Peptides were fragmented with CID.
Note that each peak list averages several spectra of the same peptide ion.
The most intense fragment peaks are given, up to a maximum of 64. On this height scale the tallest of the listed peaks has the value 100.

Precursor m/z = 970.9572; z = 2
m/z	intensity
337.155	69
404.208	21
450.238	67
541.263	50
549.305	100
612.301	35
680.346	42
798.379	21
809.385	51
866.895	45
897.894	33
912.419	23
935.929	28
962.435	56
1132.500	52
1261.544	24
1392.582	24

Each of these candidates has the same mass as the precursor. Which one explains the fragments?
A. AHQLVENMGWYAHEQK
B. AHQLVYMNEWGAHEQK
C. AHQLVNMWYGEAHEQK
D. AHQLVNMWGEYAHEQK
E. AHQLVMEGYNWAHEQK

E - AHQLVMEGYNWAHEQK.

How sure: high
Identified fragments: 337.155 b3, 404.208 y3, 450.238 b4, 541.263 y4, 549.305 b5, 612.301 y5, 680.346 b6, 798.379 y6, 809.385 b7, 866.895 y14++, 897.894 b15++, 912.419 y7, 962.435 prec-NH3++, 1132.500 y9, 1261.544 y10, 1392.582 y11